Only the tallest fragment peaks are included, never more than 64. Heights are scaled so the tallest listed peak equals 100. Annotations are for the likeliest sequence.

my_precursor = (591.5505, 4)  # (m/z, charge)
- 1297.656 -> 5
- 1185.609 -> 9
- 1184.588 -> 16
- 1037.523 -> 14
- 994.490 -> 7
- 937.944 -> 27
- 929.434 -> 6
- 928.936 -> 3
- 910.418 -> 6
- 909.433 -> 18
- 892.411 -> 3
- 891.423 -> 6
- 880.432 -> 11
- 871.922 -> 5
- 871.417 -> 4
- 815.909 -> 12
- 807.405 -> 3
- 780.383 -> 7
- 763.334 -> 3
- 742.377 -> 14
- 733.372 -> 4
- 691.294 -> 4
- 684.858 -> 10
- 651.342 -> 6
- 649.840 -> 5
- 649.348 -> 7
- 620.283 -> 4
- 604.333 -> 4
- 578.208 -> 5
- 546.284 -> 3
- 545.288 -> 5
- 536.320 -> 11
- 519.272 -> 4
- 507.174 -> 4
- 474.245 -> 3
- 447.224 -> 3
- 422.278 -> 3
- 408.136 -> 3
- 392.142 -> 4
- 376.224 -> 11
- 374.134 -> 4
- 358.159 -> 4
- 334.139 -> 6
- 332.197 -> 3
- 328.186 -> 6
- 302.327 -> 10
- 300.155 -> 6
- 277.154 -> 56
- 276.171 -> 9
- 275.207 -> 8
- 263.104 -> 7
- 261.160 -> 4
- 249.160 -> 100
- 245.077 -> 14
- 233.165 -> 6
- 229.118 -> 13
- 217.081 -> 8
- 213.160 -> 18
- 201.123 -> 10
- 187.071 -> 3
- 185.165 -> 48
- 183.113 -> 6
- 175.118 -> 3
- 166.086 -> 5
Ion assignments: 185.165 -> int LV-CO; 187.071 -> int DA; 201.123 -> int LD-CO; 213.160 -> int LV; 217.081 -> int DE-CO; 229.118 -> int LD; 233.165 -> int LF-CO; 245.077 -> int DE; 249.160 -> a(2)+; 261.160 -> int LF; 263.104 -> int FD; 275.207 -> y(2)+; 276.171 -> int FK; 277.154 -> b(2)+; 300.155 -> int DAL; 328.186 -> int VLD; 332.197 -> int ALF; 334.139 -> int FDA; 358.159 -> int LDE; 374.134 -> int DEF-H2O; 376.224 -> b(3)+; 392.142 -> int DEF; 422.278 -> y(3)+; 447.224 -> int FDAL; 507.174 -> int DEFD; 519.272 -> y(8)++; 536.320 -> y(4)+; 604.333 -> b(5)+; 649.348 -> y(10)++; 651.342 -> y(5)+; 684.858 -> y(11)++; 733.372 -> b(6)+; 742.377 -> y(12)++; 780.383 -> y(6)+; 807.405 -> y(13)-NH3++; 815.909 -> y(13)++; 871.417 -> y(14)-H2O++; 871.922 -> y(14)-NH3++; 880.432 -> b(7)+; 891.423 -> y(7)-H2O+; 892.411 -> y(7)-NH3+; 909.433 -> y(7)+; 928.936 -> y(15)-H2O++; 929.434 -> y(15)-NH3++; 937.944 -> y(15)++; 994.490 -> y(16)++; 1037.523 -> y(8)+; 1184.588 -> y(9)+; 1297.656 -> y(10)+
Assignment: YLVLDEFDALFKEEDNFKK
Chance of being right: 0.99
Mods: none | Elemental formula: C111H163N23O34 | Calculated monoisotopic mass: 2362.1733 Da | Bonds covered: 16 of 18 | Source protein: Superfamily II DNA and RNA helicase/ p47/ ATP-dependent (QR46_4623, A0A132NMU3) | Protein positions: 416-434 | Neutral mass: 2362.173 Da

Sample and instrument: The material is from Giardia duodenalis assemblage B. Experimental condition: strain: WBC6; material: trophozoites; genotype: wild type (untransfected); medium: modified TYI-S-33. Proteolytic enzyme: trypsin. Peptides were fragmented with HCD and the spectra were recorded on Q Exactive HF.